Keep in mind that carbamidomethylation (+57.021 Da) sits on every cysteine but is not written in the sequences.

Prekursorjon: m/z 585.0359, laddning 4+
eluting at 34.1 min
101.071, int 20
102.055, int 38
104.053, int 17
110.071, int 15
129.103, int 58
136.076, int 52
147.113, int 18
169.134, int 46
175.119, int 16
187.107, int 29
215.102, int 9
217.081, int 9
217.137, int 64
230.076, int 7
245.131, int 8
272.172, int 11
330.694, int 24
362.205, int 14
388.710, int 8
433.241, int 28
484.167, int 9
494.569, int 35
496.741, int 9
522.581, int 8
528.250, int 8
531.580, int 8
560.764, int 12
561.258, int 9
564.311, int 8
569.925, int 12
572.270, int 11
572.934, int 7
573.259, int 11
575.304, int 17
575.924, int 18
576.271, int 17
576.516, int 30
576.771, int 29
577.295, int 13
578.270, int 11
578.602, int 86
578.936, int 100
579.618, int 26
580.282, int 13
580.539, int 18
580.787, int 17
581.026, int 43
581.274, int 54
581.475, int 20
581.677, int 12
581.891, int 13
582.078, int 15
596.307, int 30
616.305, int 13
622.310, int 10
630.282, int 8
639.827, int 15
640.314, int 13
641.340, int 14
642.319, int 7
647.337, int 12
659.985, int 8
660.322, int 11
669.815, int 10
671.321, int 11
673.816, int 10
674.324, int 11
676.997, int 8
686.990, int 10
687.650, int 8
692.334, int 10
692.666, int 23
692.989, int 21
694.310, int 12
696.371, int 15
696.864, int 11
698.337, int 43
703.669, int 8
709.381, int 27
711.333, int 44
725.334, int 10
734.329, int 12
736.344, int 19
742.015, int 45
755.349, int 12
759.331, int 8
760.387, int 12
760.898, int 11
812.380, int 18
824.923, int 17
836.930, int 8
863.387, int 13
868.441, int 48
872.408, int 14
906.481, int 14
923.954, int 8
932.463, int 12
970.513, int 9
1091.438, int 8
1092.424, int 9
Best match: IMDNQSEQLEGKEKKQM(+15.99)ER
Assignment confidence: 99%
Other candidates: none found
Mods: oxidation on M17
Molecular formula: C94H161N29O36S2
Theoretical neutral mass: 2336.1100 Da
Error: +1.9 ppm
Explained intensity: 23%
Cleavages seen: 11 of 18
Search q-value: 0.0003
Measured neutral mass: 2336.114 Da
Annotation: 101.071 (imm. Q), 102.055 (imm. E), 104.053 (imm. M), 175.119 (y1), 217.137 (a2), 245.131 (b2), 575.304 (y9(2+)), 580.539 (precursor-H2O(4+)), 580.787 (precursor-NH3(4+)), 639.827 (y10(2+)), 659.985 (y16(3+)), 660.322 (y16(3+) 13C), 696.371 (y11(2+)), 698.337 (y17(3+)), 742.015 (y18(3+)), 760.387 (y12(2+)), 824.923 (y13(2+)), 868.441 (y14(2+)), 923.954 (y15-NH3(2+)), 932.463 (y15(2+))

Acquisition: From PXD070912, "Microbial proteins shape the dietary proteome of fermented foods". The sample: material: tempeh; extract: SDS lysate, S-Trap tryptic peptides. Digestion of the proteins employed trypsin. Acquisition details: instrument Orbitrap Exploris 480, fragmentation HCD.